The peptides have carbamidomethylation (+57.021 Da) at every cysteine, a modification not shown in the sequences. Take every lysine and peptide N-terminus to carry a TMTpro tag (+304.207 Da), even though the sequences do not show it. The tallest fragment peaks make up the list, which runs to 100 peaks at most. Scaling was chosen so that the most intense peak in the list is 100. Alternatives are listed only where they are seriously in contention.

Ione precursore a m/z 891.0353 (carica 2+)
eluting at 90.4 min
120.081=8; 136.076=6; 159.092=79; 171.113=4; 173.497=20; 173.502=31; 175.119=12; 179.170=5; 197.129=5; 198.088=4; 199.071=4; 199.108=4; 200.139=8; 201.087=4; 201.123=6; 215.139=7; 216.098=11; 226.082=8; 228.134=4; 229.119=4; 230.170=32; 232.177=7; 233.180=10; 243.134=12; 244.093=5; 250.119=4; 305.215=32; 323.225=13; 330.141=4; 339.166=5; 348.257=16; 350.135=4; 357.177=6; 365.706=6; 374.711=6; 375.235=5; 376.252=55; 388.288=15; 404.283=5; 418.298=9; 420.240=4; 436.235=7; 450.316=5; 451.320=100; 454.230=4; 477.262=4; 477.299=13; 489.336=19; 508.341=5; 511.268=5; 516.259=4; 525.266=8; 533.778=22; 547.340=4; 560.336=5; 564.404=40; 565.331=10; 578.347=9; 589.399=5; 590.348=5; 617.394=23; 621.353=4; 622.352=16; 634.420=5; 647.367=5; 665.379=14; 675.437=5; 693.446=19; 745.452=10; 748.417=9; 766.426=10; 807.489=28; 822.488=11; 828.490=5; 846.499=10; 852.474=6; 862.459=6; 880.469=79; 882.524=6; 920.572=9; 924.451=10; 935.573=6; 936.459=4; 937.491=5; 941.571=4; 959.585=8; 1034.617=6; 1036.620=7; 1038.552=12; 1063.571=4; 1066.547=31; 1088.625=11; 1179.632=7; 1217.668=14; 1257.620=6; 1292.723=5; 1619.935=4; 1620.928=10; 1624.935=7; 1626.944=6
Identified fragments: [(451.32, "y1+ +K"), (564.40, "y2+ +L"), (693.45, "y3+ +E"), (822.49, "y4+ +E"), (935.57, "y5+ +L"), (1036.62, "y6+ +T"), (376.25, "b1+ +A"), (489.34, "b2+ +L"), (617.39, "b3+ +Q"), (745.45, "b4+ +Q"), (846.50, "b5+ +T"), (959.59, "b6+ +L"), (1088.63, "b7+ +E"), (1217.67, "b8+ +E"), (675.44, "y3-H2O+"), (828.49, "b5-H2O+"), (941.57, "b6-H2O+"), (348.26, "a1+"), (589.40, "a3+"), (882.52, "p-NH3++"), (305.22, "cleaved tag")]
Peptide call: ALQQTLEELK
Estimated confidence: firm
Formula: C67[13C]14H139N15[15N]4O24; Theoretical neutral mass: 1780.0591 Da; Precursor error: -1.7 ppm; Matched intensity: 34%; Bonds covered: 9 of 9; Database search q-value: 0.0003; Species: Rattus norvegicus; Neutral mass: 1780.056 Da

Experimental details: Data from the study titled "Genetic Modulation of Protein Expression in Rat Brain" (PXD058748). Source organism: Rattus norvegicus. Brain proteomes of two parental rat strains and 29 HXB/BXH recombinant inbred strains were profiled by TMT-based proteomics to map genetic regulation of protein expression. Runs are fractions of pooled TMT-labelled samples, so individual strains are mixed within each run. Recorded for this sample: material: whole brain. The digesting enzyme was trypsin. Setup: Orbitrap Fusion, HCD.